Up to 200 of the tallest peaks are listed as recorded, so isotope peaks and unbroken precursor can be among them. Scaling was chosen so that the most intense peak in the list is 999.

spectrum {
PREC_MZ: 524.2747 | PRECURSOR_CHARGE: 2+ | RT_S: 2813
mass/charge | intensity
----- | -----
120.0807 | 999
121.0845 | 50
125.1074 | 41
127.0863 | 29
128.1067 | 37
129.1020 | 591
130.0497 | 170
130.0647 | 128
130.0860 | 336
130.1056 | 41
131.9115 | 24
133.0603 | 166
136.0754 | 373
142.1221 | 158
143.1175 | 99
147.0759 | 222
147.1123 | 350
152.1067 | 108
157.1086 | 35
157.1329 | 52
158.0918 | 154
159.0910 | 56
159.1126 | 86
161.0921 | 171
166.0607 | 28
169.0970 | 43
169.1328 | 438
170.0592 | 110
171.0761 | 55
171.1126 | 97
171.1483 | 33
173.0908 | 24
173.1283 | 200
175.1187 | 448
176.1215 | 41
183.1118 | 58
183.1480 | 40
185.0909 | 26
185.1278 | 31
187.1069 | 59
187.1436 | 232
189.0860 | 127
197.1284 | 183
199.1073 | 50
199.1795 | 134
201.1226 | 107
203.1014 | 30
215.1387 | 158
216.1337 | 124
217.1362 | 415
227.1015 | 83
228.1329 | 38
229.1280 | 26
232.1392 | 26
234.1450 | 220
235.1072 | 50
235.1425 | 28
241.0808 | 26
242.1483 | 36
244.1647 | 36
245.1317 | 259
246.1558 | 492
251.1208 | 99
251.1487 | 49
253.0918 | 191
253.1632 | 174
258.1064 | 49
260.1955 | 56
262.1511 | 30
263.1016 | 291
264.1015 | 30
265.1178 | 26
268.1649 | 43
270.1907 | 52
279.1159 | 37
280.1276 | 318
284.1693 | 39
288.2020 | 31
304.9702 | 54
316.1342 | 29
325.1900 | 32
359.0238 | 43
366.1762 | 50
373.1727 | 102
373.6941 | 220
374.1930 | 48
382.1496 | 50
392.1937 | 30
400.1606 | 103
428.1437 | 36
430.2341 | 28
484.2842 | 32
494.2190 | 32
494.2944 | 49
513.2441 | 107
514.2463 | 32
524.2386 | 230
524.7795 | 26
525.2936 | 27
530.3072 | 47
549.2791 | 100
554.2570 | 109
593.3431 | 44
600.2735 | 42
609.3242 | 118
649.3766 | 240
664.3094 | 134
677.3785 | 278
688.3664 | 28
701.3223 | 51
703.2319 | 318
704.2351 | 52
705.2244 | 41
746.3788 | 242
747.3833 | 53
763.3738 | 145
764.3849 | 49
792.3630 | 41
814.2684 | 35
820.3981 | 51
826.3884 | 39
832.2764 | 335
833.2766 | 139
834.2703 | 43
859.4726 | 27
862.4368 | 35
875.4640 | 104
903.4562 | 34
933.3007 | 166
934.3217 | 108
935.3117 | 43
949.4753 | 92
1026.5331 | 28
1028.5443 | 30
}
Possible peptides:
  TSIHDFLSK (99%)
Theoretical neutral mass: 1046.5397 Da
Precursor error: -4.6 ppm
Bonds covered: 7 of 8
Residues the ladder does not order: T1-S2
Ion assignments:
147.1123 → y1+
234.1450 → y2+
494.2944 → y4+
609.3242 → y5+
746.3788 → y6+
373.6941 → y6++
859.4726 → y7+
430.2341 → y7++
189.0860 → b2+
554.2570 → b5+
701.3223 → b6+
129.1020 → y1-H2O+
130.0860 → y1-NH3+
216.1337 → y2-H2O+
171.0761 → b2-H2O+
161.0921 → a2+
366.1762 → int(IHD)
400.1606 → int(HDF)
513.2441 → int(IHDF)
120.0807 → F immonium
121.0845 → F immonium isotope
374.1930 → y6++ isotope
514.2463 → int(IHDF) isotope
747.3833 → y6+ isotope

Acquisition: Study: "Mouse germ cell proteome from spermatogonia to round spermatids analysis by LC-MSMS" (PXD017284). The sample under study is from Mus musculus. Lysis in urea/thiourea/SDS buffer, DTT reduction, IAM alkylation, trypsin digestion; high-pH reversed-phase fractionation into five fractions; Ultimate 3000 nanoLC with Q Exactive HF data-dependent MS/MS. The sample: material: male germ cells; fraction: fraction 3. Protease used: trypsin. Fragment spectra were generated by HCD and measured on Q Exactive HF.